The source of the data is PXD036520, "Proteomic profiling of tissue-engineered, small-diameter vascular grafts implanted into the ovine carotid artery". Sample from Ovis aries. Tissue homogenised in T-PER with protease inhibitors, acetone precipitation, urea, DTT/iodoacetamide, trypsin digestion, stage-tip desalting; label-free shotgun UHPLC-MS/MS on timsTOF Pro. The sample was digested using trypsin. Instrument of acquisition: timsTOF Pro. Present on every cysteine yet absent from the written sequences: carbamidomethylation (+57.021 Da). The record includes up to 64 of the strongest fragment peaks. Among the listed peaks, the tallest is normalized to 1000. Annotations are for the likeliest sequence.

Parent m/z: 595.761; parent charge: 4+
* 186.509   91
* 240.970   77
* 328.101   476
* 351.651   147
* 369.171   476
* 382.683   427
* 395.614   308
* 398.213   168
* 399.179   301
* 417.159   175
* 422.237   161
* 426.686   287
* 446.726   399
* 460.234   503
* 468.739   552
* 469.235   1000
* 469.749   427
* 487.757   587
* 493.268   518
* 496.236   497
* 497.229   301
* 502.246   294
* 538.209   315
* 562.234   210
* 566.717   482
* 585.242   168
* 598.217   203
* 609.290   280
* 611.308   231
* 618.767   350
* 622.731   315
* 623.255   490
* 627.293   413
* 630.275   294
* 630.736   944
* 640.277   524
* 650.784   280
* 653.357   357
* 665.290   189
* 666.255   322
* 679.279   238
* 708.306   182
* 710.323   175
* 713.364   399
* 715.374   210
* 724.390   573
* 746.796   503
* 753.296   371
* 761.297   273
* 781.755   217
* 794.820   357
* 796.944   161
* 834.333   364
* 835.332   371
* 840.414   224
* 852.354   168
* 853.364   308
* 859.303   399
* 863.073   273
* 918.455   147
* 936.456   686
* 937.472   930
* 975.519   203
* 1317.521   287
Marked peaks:
422.24 y4
493.27 y5 +A
713.36 y7 +GY
562.23 b5
630.74 b11^2+
679.28 b12^2+ +P
834.33 b14^2+ +YF
Assignment: GTDKCACSNHEPYFGYAGAFK [0.90]
Modifications: only the fixed ones; Molecular formula: C104H146N28O33S2; Calculated monoisotopic mass: 2379.0049 Da; Explained intensity: 13%; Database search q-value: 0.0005; Observed mass: 2379.015 Da; Order not shown by the fragments: G1-C5, A6-E11, Y13-F14, G15-Y16, G18-K21